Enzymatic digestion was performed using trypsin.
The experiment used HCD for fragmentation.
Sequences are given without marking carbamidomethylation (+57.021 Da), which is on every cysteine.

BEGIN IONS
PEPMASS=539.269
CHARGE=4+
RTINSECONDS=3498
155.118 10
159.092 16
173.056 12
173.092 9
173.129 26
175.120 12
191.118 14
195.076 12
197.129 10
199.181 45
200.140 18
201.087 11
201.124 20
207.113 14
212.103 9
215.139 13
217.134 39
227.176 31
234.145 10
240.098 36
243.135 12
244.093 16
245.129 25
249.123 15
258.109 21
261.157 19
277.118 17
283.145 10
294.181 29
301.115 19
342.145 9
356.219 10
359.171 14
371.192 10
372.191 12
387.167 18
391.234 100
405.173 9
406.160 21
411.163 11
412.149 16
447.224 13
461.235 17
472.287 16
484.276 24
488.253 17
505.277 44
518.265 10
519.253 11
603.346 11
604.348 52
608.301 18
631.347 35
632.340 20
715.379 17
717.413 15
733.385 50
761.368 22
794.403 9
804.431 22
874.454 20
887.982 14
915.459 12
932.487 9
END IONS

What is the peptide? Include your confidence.
LIEQFYQQGDQAEVNPFK
Posterior probability: 99%

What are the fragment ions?
294.18,y2
391.23,y3
505.28,y4
604.35,y5
733.39,y6
804.43,y7
932.49,y8
227.18,b2
356.22,b3
484.28,b4
631.35,b5
794.40,b6
488.25,y4-NH3
715.38,y6-H2O
915.46,y8-NH3
199.18,a2
173.06,int(GD)
173.09,int(AE-CO)
201.09,int(AE)
212.10,int(NP)
215.14,int(IE-CO)
217.13,int(PF-CO)
240.10,int(EQ-H2O)
243.14,int(IE)
244.09,int(DQ)
245.13,int(PF)
258.11,int(EQ)
301.12,int(QGD)
359.17,int(NPF)
371.19,int(IEQ)
518.27,int(IEQF)

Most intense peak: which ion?
The signal at m/z 391.234 corresponds to y3, namely the last 3 residues (PFK), charge 1+.